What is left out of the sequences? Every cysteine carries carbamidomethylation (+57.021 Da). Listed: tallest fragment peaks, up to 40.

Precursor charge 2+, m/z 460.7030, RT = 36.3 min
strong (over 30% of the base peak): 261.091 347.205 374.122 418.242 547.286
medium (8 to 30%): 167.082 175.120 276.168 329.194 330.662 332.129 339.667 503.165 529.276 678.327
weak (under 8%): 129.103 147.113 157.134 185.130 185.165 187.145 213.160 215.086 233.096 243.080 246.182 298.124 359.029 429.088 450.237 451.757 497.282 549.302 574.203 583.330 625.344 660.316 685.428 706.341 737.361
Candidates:
  (-17.03)-QMMEAATR [0.99]
Modified residues: cyclisation to pyroglutamate on the N-terminus
Formula: C36H61N11O13S2
Mass error: +2.5 ppm
Matched intensity: 81%
Cleavages seen: 6 of 7
Protein match: U4/U6 small nuclear ribonucleoprotein Prp3 (PRPF3, O43395)
Residues: 144-151
Protein's organism: Homo sapiens
Order taken from the database: Q1-M2
Ion assignments:
175.12 → y1
215.09 → a2
233.10 → int(ME-CO)
243.08 → b2
261.09 → int(ME)
276.17 → y2
329.19 → y3-H2O
330.66 → y6-H2O^2+
332.13 → int(MEA)
339.67 → y6^2+
347.21 → y3
374.12 → b3
418.24 → y4
503.17 → b4
529.28 → y5-H2O
547.29 → y5
574.20 → b5
660.32 → y6-H2O
678.33 → y6

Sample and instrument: Sample organism: Homo sapiens. The proteins had been digested by trypsin. Precursor fragmentation: HCD.